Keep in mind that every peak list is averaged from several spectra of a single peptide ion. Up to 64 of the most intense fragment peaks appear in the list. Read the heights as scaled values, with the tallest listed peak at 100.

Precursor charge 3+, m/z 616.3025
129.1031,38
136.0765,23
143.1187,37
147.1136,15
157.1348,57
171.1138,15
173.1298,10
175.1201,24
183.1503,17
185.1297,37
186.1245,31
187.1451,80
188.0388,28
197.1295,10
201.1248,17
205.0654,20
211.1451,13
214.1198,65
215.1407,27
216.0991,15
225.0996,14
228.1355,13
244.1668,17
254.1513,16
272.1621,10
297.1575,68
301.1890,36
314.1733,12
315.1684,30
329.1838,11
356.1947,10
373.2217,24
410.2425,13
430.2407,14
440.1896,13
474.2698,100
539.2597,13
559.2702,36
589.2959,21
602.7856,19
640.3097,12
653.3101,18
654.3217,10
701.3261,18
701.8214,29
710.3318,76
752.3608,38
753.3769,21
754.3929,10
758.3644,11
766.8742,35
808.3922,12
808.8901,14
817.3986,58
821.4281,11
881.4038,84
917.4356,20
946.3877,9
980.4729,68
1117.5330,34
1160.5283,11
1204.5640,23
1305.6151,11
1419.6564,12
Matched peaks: 136.0765 = immonium Y; 175.1201 = y1; 186.1245 = a2; 187.1451 = internal-IT-CO; 197.1295 = internal-IT-H2O; 214.1198 = b2; 215.1407 = internal-IT; 216.0991 = internal-NT; 225.0996 = internal-SH; 228.1355 = internal-IN; 297.1575 = b3-H2O; 315.1684 = b3; 329.1838 = internal-TIN; 356.1947 = y3-NH3; 373.2217 = y3; 410.2425 = b4-H2O; 440.1896 = internal-NTSH; 474.2698 = y4; 559.2702 = y9++; 589.2959 = y5; 602.7856 = y10++; 653.3101 = y11++; 701.3261 = y12-H2O++; 701.8214 = y12-NH3++; 710.3318 = y12++; 752.3608 = y6; 753.3769 = y6 13C; 754.3929 = y6 13C2; 758.3644 = y13-NH3++; 766.8742 = y13++; 808.3922 = y14-H2O++; 808.8901 = y14-NH3++; 817.3986 = y14++; 881.4038 = y7; 980.4729 = y8; 1117.5330 = y9; 1204.5640 = y10; 1305.6151 = y11; 1419.6564 = y12
Call: [Carbamyl]-GITINTSHVEYDTPTR
Assignment confidence: 99%
Other contenders: none
Modifications: carbamylation on the N-terminus | Elemental formula: C78H123N23O29 | Cleavages seen: 13 of 15 | Stretches of unproven order: G1-I2, P14-T15

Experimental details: The analysed material came from Escherichia coli. Peptides were fragmented with HCD.